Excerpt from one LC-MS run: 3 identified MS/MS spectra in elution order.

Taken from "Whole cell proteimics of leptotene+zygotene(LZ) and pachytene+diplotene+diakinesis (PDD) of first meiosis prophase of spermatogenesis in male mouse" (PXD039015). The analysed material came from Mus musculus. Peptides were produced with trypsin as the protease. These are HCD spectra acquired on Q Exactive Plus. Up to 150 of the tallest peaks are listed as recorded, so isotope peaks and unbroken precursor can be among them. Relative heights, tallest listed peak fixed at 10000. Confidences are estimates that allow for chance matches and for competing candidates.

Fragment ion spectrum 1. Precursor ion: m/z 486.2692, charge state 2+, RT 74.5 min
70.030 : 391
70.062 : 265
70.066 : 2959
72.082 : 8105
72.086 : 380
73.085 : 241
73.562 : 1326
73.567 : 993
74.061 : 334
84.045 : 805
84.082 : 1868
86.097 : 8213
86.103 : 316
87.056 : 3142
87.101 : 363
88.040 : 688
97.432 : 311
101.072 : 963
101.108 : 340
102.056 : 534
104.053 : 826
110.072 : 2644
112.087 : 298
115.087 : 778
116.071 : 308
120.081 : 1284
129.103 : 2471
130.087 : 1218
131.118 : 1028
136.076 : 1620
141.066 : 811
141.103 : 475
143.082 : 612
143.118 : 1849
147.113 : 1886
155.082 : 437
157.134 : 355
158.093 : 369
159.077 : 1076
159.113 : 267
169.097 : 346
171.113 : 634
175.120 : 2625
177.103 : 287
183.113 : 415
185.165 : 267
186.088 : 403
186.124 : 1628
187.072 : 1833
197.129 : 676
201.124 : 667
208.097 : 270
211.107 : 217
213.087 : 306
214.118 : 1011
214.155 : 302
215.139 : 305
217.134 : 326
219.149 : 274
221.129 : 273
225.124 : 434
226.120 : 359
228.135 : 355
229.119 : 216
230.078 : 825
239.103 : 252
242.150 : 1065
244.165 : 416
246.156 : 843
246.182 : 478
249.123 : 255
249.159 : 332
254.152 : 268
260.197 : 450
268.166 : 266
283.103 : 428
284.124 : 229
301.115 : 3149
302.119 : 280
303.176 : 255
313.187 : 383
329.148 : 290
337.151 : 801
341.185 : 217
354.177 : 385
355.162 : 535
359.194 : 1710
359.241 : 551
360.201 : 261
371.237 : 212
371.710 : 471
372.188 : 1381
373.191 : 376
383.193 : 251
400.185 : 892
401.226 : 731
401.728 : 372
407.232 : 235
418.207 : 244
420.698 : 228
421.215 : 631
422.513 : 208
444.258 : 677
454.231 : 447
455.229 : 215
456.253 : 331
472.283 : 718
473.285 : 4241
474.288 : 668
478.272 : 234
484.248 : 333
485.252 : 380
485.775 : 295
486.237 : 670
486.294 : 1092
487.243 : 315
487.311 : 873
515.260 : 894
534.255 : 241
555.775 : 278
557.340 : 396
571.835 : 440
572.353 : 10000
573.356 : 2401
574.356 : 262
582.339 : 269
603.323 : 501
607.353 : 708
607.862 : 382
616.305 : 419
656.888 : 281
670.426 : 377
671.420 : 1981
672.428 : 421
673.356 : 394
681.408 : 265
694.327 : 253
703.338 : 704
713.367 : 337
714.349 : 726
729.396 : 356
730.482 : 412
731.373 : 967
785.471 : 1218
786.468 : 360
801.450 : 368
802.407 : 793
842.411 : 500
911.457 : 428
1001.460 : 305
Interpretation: ADNVVNIAR - 99%
Mass error: +4.4 ppm
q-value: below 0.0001
Interpreted peaks:
y1 +R	175.120
y2 +A	246.156
y3 +I	359.241
y4 +N	473.285
y5 +V	572.353
y6 +V	671.420
y7 +N	785.471
b2 +AD	187.072
b3 +N	301.115
b4 +V	400.185
y1-NH3	158.093
y4-NH3	456.253
b3-H2O	283.103
a2	159.077
a4	372.188
int. NV-CO	186.124
int. NV	214.118
int. NI	228.135
int. DN	230.078
int. NVV	313.187
int. DNV	329.148
Imm-V	72.082
Imm-L/I	86.097
Imm-N	87.056
Imm-D	88.040
Imm-R-NH3	112.087
Imm-V 13C	73.085
Imm-L/I 13C	87.101
b3 13C	302.119
a4 13C	373.191
y4 13C	474.288
y5 13C	573.356
y5 13C2	574.356
y6 13C	672.428
y7 13C	786.468
Probable second peptide in the scan: VADRSPTEMLHSTPAGDR, 4+, precursor 485.74. Ions: b2 171.113, y4 418.207, y5 515.260, y6 616.305, y7 703.338

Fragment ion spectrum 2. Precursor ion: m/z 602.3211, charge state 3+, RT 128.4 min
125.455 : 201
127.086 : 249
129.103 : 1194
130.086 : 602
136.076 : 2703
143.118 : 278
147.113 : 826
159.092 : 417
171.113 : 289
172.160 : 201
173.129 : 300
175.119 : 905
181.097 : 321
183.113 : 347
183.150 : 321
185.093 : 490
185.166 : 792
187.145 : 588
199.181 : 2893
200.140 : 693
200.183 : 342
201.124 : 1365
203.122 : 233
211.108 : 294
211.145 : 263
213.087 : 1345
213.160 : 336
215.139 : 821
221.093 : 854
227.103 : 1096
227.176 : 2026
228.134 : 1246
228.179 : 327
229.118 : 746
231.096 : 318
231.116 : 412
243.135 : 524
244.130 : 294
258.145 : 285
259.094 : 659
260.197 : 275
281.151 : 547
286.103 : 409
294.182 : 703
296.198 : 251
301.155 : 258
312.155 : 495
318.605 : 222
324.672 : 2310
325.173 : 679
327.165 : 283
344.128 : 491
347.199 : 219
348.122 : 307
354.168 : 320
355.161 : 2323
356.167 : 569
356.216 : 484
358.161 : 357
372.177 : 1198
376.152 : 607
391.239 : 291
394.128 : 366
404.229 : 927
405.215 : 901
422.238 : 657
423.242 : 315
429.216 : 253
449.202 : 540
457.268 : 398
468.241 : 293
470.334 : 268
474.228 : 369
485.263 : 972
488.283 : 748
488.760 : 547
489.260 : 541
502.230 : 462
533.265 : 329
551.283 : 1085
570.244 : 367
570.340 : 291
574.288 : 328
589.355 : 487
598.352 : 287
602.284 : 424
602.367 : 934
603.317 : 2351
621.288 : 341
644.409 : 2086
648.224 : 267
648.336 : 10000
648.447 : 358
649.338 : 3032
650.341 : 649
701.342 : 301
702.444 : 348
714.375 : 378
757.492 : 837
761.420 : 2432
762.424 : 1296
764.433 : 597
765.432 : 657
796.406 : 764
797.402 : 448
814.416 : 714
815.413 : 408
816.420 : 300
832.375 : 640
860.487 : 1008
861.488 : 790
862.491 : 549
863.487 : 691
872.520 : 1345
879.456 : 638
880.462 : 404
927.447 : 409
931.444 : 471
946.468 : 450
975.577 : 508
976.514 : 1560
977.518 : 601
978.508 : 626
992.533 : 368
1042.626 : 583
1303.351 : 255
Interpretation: ILEEIDTMVLPEQFK - 99%
Mass error: +4.8 ppm
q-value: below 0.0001
Interpreted peaks:
y1 +K	147.113
y2 +F	294.182
y3 +Q	422.238
y4 +E	551.283
y5 +P	648.336
y5^2	324.672
y6 +L	761.420
y7 +V	860.487
b2 +IL	227.176
b3 +E	356.216
b4 +E	485.263
b7 +IDT	814.416
y1-H2O	129.103
y1-NH3	130.086
y3-H2O	404.229
y3-NH3	405.215
b7-H2O	796.406
b8-H2O	927.447
a2	199.181
a4	457.268
int. DTM	348.122
int. LEE-H2O	354.168
int. PEQ	355.161
int. EID	358.161
int. LEE	372.177
int. PEQF	502.230
a2 13C	200.183
b2 13C	228.179
y5^2 13C	325.173
int. PEQ 13C	356.167
y3 13C	423.242
y5 13C	649.338
y5 13C2	650.341
y6 13C	762.424
b7-H2O 13C	797.402
b7 13C	815.413
b7 13C2	816.420
y7 13C	861.488
y7 13C2	862.491

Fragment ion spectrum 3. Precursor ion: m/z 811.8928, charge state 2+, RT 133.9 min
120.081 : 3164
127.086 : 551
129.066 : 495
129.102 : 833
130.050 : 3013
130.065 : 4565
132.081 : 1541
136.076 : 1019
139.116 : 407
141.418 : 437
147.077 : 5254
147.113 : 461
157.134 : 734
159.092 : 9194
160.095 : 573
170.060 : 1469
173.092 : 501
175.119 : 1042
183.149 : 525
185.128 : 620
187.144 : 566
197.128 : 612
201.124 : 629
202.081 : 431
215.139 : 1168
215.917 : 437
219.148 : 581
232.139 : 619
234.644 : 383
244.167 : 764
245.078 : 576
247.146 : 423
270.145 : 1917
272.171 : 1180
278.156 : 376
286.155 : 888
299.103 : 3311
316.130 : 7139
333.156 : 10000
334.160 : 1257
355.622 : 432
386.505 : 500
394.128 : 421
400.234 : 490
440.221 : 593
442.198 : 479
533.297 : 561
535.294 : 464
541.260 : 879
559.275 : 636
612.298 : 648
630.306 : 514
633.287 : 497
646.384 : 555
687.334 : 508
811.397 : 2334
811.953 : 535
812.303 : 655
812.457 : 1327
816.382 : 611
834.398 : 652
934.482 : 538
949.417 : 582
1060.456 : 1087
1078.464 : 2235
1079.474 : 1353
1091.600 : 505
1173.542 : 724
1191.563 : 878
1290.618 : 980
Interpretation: TPSSSVAGFDELVWQ - 99%
Mass error: +5.3 ppm
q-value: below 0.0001
Interpreted peaks:
y1 +Q	147.077
y2 +W	333.156
b6	559.275
b7 +A	630.306
b8 +G	687.334
b9 +F	834.398
b10 +D	949.417
b11 +E	1078.464
b12 +L	1191.563
b13 +V	1290.618
y1-H2O	129.066
y1-NH3	130.050
y2-NH3	316.130
b5-H2O	442.198
b6-H2O	541.260
b7-H2O	612.298
b9-H2O	816.382
b11-H2O	1060.456
b12-H2O	1173.542
int. DE	245.078
int. VW	286.155
Imm-F	120.081
Imm-W	159.092
Imm-W 13C	160.095
y2 13C	334.160
b11 13C	1079.474